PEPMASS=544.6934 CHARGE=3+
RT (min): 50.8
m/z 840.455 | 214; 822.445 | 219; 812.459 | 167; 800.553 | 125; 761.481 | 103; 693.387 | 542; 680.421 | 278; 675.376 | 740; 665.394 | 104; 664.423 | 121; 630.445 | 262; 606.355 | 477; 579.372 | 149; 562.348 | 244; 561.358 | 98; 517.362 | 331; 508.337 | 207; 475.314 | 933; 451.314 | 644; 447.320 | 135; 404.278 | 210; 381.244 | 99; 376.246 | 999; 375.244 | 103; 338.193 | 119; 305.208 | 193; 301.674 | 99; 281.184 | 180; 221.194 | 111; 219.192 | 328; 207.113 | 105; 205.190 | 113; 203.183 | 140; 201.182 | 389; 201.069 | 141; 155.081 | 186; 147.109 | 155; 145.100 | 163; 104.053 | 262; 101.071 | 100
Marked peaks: 451.314 -> y1 | 517.362 -> b2 | 630.445 -> b3 | 404.278 -> b1 | 508.337 -> y2 | 305.208 -> whole tag | 800.553 -> b5 | 664.423 -> y4 | 761.481 -> y5 | 381.244 -> y5 2+
Likeliest peptide: [iTRAQ8plex]-VLLLGAPGVGK[iTRAQ8plex]
Estimated confidence: high, 99%
Mods: an iTRAQ 8-plex tag on the N-terminus and an iTRAQ 8-plex tag on K11 | Chemical formula: C62[13C]14H134N18[15N]2O18 | Mass error: -0.7 ppm | Share of listed intensity explained: 22% | Cleavages seen: 8 of 10 | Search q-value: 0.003 | Neutral mass: 1631.058 Da | Order not shown by the fragments: L4-G5, G8-V9
Further peaks fit a co-eluting peptide: [iTRAQ8plex]-AVMSFLTQK[iTRAQ8plex], 3+, precursor 544.99. Ions: 475.314 -> b2 | 579.372 -> y2 | 606.355 -> b3 | 680.421 -> y3 | 693.387 -> b4 | 840.455 -> b5

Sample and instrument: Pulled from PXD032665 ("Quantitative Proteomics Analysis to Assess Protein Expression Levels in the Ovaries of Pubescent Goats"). Species sampled: Capra hircus. Sample conditions: strain: Anhui white goat; material: ovary; itraq mix: prepubertal and pubertal ovaries. Proteins were proteolysed with trypsin. Spectra were acquired on Q Exactive HF.